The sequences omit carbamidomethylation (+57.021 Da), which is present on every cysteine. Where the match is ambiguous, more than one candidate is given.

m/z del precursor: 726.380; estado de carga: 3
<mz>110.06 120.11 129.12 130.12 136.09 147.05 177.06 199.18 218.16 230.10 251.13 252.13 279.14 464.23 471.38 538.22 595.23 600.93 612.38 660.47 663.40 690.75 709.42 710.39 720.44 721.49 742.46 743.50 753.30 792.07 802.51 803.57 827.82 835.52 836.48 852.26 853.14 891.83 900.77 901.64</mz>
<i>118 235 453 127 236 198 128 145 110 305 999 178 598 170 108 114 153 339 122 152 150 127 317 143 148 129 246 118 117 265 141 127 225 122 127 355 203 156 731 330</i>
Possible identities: {"DYVPPTANLDQKDKQFVAK": "99%"}
Calculated monoisotopic mass: 2176.1164 Da; Explained intensity: 54%; Bonds covered: 10 of 18; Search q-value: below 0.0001; From protein: Staphylococcal nuclease domain-containing protein 1 (Snd1, Q78PY7); Position in protein: 328-346; Taxon: Mus musculus
Fragment matches: 147.05 y1+, 218.16 y2+, 464.23 y4+, 720.44 y6+, 835.52 y7+, 660.47 y11++, 753.30 y13++, 852.26 y15++, 900.77 y16++, 600.93 y16+++, 279.14 b2+, 129.12 y1-H2O+, 251.13 a2+, 120.11 immonium F, 136.09 immonium Y

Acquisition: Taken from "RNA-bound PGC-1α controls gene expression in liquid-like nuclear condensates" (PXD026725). The sample derives from Mus musculus. Protein cleavage by trypsin. MS2 resolution: low (0.5 m/z tolerance).